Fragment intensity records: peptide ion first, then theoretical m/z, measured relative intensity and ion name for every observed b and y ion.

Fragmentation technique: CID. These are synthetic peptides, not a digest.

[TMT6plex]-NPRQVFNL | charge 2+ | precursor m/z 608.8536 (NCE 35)
246.145 <7> [y2]  344.213 <59> [b1]  363.216 <15> [b4++]  393.213 <4> [y3]  412.751 <19> [b5++]
441.266 <4> [b2]  486.285 <56> [b6++]  543.306 <100> [b7++]  597.367 <11> [b3]  824.494 <15> [b5]
873.494 <89> [y7]  971.562 <19> [b6]

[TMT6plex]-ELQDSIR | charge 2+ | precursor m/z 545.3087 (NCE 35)
175.119 <9> [y1]  288.203 <2> [y2]  309.664 <1> [y5++]  359.213 <9> [b1]  375.235 <81> [y3]
472.297 <8> [b2]  490.262 <2> [y4]  600.355 <9> [b3]  618.321 <5> [y5]  715.382 <100> [b4]
731.405 <10> [y6]  802.414 <19> [b5]  915.498 <11> [b6]

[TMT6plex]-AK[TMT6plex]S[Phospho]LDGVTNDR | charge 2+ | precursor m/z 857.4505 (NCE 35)
290.146 <1> [y2]  301.207 <2> [b1]  331.167 <1> [y6++]  404.189 <2> [y3]  505.237 <7> [y4]
527.291 <1> [b5++]  528.721 <2> [y9++]  604.305 <2> [y5]  605.336 <1> [b7++]  655.860 <2> [b8++]
658.465 <11> [b2]  661.326 <100> [y6]  707.350 <2> [y10++]  712.881 <4> [b9++]  770.395 <17> [b10++]
776.353 <20> [y7]  825.464 <61> [b3]  889.437 <11> [y8]  938.548 <3> [b4]  1053.575 <60> [b5]
1056.436 <5> [y9]  1209.664 <9> [b7]  1424.755 <1> [b9]  1539.782 <17> [b10]

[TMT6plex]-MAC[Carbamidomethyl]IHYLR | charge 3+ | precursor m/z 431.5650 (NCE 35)
175.119 <10> [y1]  288.203 <15> [y2]  294.666 <3> [y4++]  351.208 <5> [y5++]  361.211 <12> [b1]
421.714 <59> [b5++]  451.266 <100> [y3]  466.742 <4> [y7++]  503.246 <11> [b6++]  559.788 <12> [b7++]
588.325 <67> [y4]  592.278 <51> [b3]  701.409 <6> [y5]  705.363 <47> [b4]  932.477 <1> [y7]

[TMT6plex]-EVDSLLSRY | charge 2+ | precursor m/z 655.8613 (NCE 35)
359.213 <10> [b1]  425.214 <2> [y3]  458.281 <7> [b2]  538.298 <3> [y4]  565.324 <33> [b8++]
573.308 <100> [b3]  660.340 <5> [b4]  738.414 <92> [y6]  773.424 <21> [b5]  853.441 <8> [y7]
886.508 <18> [b6]  952.510 <11> [y8]  973.540 <7> [b7]

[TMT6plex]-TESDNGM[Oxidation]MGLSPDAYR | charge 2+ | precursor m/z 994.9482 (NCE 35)
409.219 <57> [y3]  621.299 <29> [y5]  662.319 <100> [b4]  708.331 <29> [y6]  1281.565 <14> [b10]
1327.577 <57> [y12]  1368.597 <14> [b11]  1580.677 <43> [b13]

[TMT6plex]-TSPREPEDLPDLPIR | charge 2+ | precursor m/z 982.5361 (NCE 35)
385.256 <3> [y3]  418.250 <1> [b2]  498.340 <75> [y4]  515.303 <1> [b3]  571.288 <3> [b8++]
613.367 <3> [y5]  671.404 <2> [b4]  676.356 <2> [b10++]  710.420 <4> [y6]  725.388 <1> [y12++]
733.870 <7> [b11++]  773.915 <3> [y13++]  790.412 <3> [b12++]  800.446 <6> [b5]  817.431 <3> [y14++]
823.504 <90> [y7]  838.938 <2> [b13++]  895.480 <4> [b14++]  897.499 <5> [b6]  938.531 <17> [y8]
1026.542 <5> [b7]  1141.569 <100> [b8]  1164.626 <6> [y10]  1254.653 <5> [b9]  1293.668 <1> [y11]
1449.770 <2> [y12]  1466.732 <77> [b11]  1579.817 <4> [b12]  1633.854 <1> [y14]  1789.953 <5> [b14]

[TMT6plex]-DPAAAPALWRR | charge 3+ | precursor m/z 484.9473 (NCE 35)
175.119 <7> [y1]  315.695 <3> [y4++]  331.220 <1> [y2]  345.197 <30> [b1]  399.740 <29> [y6++]
435.259 <5> [y7++]  442.250 <1> [b2]  470.777 <3> [y8++]  513.287 <8> [b3]  517.299 <5> [y3]
554.822 <100> [y10++]  584.324 <22> [b4]  630.383 <3> [y4]  639.861 <20> [b10++]  655.361 <28> [b5]
701.421 <2> [y5]  798.473 <4> [y6]  823.451 <3> [b7]  936.535 <2> [b8]

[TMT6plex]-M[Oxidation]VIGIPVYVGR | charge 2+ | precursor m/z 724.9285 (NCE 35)
232.140 <4> [y2]  331.209 <6> [y3]  345.700 <4> [y6++]  377.206 <33> [b1]  476.274 <31> [b2]
487.295 <2> [y9++]  494.272 <9> [y4]  589.358 <41> [b3]  593.341 <7> [y5]  646.380 <22> [b4]
690.393 <86> [y6]  759.464 <78> [b5]  803.477 <18> [y7]  860.499 <100> [y8]  955.585 <22> [b7]
973.583 <92> [y9]  1072.651 <59> [y10]  1118.648 <9> [b8]  1217.717 <6> [b9]  1274.738 <17> [b10]

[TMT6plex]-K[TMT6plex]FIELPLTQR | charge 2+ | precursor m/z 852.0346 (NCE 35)
303.178 <2> [y2]  404.225 <3> [y3]  517.309 <2> [y4]  545.357 <26> [b5++]  587.428 <39> [b1]
593.884 <15> [b6++]  614.362 <35> [y5]  650.426 <21> [b7++]  700.950 <13> [b8++]  727.446 <81> [y6]
734.497 <43> [b2]  764.979 <17> [b9++]  856.489 <2> [y7]  969.573 <22> [y8]  976.623 <100> [b4]
1089.707 <64> [b5]  1116.641 <57> [y9]  1186.760 <3> [b6]  1299.844 <13> [b7]  1400.892 <5> [b8]
1528.950 <16> [b9]

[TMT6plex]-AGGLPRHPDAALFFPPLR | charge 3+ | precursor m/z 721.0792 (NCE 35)
288.203 <1> [y2]  301.207 <6> [b1]  315.192 <4> [y5++]  358.229 <4> [b2]  385.256 <3> [y3]
391.248 <19> [b6++]  415.250 <12> [b3]  445.268 <4> [y7++]  459.777 <9> [b7++]  480.787 <1> [y8++]
482.309 <18> [y4]  508.304 <4> [b8++]  516.305 <6> [y9++]  528.334 <32> [b4]  565.817 <100> [b9++]
573.819 <3> [y10++]  601.336 <9> [b10++]  622.345 <4> [y11++]  625.387 <4> [b5]  629.377 <12> [y5]
636.854 <17> [b11++]  690.875 <10> [y12++]  693.396 <50> [b12++]  766.930 <36> [b13++]  768.925 <3> [y13++]
776.445 <15> [y6]  781.488 <12> [b6]  817.452 <13> [y14++]  840.465 <60> [b14++]  873.994 <5> [y15++]
888.991 <6> [b15++]  889.529 <21> [y7]  902.504 <13> [y16++]  918.547 <5> [b7]  931.015 <24> [y17++]
937.517 <4> [b16++]  960.567 <10> [y8]  994.059 <12> [b17++]  1031.604 <78> [y9]  1130.627 <3> [b9]
1146.631 <5> [y10]  1243.683 <21> [y11]  1380.742 <9> [y12]  1679.922 <1> [b14]

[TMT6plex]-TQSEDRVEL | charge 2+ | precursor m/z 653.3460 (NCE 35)
331.218 <9> [b1]  459.276 <21> [b2]  473.743 <62> [b6++]  516.314 <82> [y4]  523.277 <18> [b7++]
546.308 <12> [b3]  587.799 <85> [b8++]  631.341 <100> [y5]  675.351 <59> [b4]  760.384 <3> [y6]
790.378 <88> [b5]  847.416 <9> [y7]  975.474 <9> [y8]

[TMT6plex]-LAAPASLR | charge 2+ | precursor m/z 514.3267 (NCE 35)
175.119 <43> [y1]  223.640 <9> [y4++]  272.166 <11> [y5++]  288.203 <7> [y2]  343.254 <55> [b1]
375.235 <1> [y3]  414.291 <59> [b2]  446.272 <3> [y4]  485.328 <88> [b3]  543.325 <36> [y5]
582.381 <4> [b4]  614.362 <40> [y6]  653.418 <37> [b5]  685.399 <100> [y7]  740.450 <57> [b6]
853.534 <34> [b7]

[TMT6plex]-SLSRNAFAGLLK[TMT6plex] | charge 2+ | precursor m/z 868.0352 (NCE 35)
317.202 <9> [b1]  376.276 <100> [y1]  430.286 <13> [b2]  489.360 <57> [y2]  503.288 <3> [b7++]
517.318 <12> [b3]  531.829 <1> [y8++]  538.806 <4> [b8++]  567.317 <13> [b9++]  602.444 <18> [y3]
609.880 <19> [y9++]  623.859 <38> [b10++]  653.396 <7> [y10++]  659.465 <60> [y4]  673.419 <23> [b4]
680.401 <38> [b11++]  709.938 <19> [y11++]  730.502 <43> [y5]  787.462 <17> [b5]  858.500 <3> [b6]
877.571 <19> [y6]  948.608 <30> [y7]  1005.568 <25> [b7]  1062.651 <39> [y8]  1076.605 <38> [b8]
1133.626 <16> [b9]  1218.752 <20> [y9]  1246.711 <50> [b10]  1305.784 <11> [y10]  1359.795 <99> [b11]
1418.868 <6> [y11]